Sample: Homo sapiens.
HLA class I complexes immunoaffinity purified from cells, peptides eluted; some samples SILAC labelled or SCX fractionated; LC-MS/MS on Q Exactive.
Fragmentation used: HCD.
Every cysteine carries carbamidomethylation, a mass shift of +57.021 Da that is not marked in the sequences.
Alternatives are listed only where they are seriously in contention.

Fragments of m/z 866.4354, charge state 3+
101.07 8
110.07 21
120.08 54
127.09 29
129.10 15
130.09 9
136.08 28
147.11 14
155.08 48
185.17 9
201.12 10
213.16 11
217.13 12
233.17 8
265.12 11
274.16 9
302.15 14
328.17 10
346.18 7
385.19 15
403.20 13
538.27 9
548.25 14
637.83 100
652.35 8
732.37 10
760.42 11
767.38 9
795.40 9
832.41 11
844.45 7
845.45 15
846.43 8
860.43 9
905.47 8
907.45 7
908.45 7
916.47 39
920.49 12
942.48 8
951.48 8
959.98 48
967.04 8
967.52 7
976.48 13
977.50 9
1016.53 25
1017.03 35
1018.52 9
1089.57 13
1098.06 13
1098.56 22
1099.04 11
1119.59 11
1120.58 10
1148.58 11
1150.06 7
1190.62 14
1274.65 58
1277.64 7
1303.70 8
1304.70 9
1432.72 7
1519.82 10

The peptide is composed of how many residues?
The peptide is 23 residues long.

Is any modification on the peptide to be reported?
No, nothing to report.

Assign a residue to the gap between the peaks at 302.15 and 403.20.
Between the peaks lies a gap of 101.05, matching threonine (T), for which the residue mass is 101.05.

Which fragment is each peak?
147.11: y(1) +K
732.37: y(6)
845.45: y(7) +I
976.48: y(8) +M
1089.57: y(9) +L
1190.62: y(10) +T
1303.70: y(11) +L
652.35: y(11)^2
916.47: y(16)^2
959.98: y(17)^2 +S
1016.53: y(18)^2 +I
1098.06: y(19)^2 +Y
1148.58: y(20)^2 +T
155.08: b(2) +GP
302.15: b(3) +F
403.20: b(4) +T
129.10: y(1)-18
130.09: y(1)-17
907.45: y(16)-18^2
951.48: y(17)-17^2
385.19: b(4)-18
548.25: b(5)-18
127.09: a(2)
274.16: a(3)
860.43: parent-18^3
201.12: int. IS
265.12: int. TY
328.17: int. PFT-18
346.18: int. PFT
101.07: imm. Q
120.08: imm. F
136.08: imm. Y
1017.03: y(18)^2 isotope
1098.56: y(19)^2 isotope
1304.70: y(11) isotope

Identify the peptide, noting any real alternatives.
GPFTYISPSNTELTLMIQERGDK [99%]

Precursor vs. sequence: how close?
Taking 866.4354 as the calculated m/z, the error equals 0.0 ppm.